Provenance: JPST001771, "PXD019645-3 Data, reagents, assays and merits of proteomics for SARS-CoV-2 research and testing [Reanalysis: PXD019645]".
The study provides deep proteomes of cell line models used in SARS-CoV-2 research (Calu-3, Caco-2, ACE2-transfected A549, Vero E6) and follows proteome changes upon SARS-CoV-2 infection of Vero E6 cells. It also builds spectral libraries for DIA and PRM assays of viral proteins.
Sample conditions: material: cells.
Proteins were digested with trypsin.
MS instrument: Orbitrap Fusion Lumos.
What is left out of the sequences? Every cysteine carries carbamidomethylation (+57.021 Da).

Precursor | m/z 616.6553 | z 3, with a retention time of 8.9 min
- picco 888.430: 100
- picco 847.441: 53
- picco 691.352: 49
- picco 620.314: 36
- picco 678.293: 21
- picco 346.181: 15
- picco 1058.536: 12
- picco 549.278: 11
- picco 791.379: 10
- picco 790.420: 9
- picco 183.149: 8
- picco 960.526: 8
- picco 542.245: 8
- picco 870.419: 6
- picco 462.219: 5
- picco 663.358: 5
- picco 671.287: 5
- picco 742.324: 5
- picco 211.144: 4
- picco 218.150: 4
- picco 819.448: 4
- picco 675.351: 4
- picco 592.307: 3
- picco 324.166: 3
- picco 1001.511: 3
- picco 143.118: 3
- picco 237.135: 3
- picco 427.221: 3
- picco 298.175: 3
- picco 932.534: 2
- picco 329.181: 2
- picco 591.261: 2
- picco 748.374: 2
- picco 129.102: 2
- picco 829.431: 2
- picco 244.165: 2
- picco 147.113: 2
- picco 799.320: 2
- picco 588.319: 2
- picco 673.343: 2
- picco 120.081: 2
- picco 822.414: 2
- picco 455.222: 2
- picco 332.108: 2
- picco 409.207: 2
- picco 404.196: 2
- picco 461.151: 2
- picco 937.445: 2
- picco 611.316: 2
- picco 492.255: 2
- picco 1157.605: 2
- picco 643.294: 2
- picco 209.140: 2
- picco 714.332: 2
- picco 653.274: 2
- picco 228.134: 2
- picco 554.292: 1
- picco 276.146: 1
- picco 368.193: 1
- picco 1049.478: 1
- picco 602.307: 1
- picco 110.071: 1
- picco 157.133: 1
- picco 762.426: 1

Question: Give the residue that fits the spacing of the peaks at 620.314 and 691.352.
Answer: Observed difference: 71.038. Matching residue: alanine (A). Residue mass: 71.037.

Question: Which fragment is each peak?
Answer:
110.071 → imm H
129.102 → y1-H2O
147.113 → y1
183.149 → int IP-CO
209.140 → a2
211.144 → int IP
218.150 → y2
228.134 → int AVG
237.135 → b2
298.175 → int PLS
324.166 → b3
329.181 → y3-H2O
332.108 → int SED
346.181 → b8^2
368.193 → int PAGAA
427.221 → int PLSE
461.151 → int SEDE
462.219 → y4
492.255 → b5
542.245 → int PLSED
549.278 → b6
591.261 → y5
602.307 → b7-H2O
620.314 → b7
663.358 → a8
671.287 → int PLSEDE
673.343 → b8-H2O
678.293 → y6
691.352 → b8
762.426 → a9
790.420 → b9
791.379 → y7
819.448 → a10
829.431 → b10-H2O
847.441 → b10
870.419 → y8-H2O
888.430 → y8
932.534 → a11
960.526 → b11
1001.511 → y9
1058.536 → y10
1157.605 → y11

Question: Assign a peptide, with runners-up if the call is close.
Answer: HVSPAGAAVGIPLSEDEAK, probability 0.99

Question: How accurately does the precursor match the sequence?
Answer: The theoretical value, m/z 616.6548, yields a relative error of +0.9 ppm.